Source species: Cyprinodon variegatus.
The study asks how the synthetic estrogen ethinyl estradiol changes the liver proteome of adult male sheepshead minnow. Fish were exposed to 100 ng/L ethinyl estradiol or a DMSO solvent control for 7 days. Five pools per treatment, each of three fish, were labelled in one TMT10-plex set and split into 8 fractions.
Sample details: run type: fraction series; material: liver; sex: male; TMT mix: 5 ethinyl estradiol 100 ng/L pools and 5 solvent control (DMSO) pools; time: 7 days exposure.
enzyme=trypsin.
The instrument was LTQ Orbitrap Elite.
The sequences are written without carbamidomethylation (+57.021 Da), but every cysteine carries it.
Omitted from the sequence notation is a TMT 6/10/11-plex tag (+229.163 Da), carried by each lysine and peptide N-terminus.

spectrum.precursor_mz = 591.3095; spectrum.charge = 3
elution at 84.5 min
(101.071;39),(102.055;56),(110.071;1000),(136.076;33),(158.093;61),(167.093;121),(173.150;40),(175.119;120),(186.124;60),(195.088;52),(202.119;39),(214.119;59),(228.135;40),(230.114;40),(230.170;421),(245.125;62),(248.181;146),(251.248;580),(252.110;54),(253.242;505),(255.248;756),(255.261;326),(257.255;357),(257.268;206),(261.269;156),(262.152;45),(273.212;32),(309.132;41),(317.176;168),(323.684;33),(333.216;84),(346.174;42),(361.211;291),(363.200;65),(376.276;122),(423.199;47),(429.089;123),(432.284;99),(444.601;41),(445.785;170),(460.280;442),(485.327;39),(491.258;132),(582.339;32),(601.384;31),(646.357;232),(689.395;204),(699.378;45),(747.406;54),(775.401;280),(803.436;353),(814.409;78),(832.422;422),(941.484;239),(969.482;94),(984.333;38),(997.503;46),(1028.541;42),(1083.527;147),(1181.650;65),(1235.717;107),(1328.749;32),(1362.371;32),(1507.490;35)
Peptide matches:
1) MVWEGHNVVQTSR - near certain
Calculated monoisotopic mass: 1770.9038 Da; Precursor error: +1.6 ppm; Intensity explained: 56%; Backbone bonds with an ion: 11 of 12; Measured neutral mass: 1770.907 Da; Order not shown by the fragments: none
Assigned peaks: 175.119 (y1); 262.152 (y2); 363.200 (y3); 491.258 (y4); 689.395 (y6); 803.436 (y7); 361.211 (b1); 460.280 (b2); 646.357 (b3); 775.401 (b4); 832.422 (b5); 969.482 (b6); 1083.527 (b7); 158.093 (y1-NH3); 245.125 (y2-NH3); 346.174 (y3-NH3); 814.409 (b5-H2O); 333.216 (a1); 432.284 (a2); 747.406 (a4); 941.484 (a6); 167.093 (internal GH-CO); 186.124 (internal NV-CO); 195.088 (internal GH); 202.119 (internal QT-CO); 214.119 (internal NV); 228.135 (internal VQ); 230.114 (internal QT); 252.110 (internal HN); 309.132 (internal GHN); 101.071 (Q immonium); 102.055 (E immonium); 110.071 (H immonium); 230.170 (whole tag)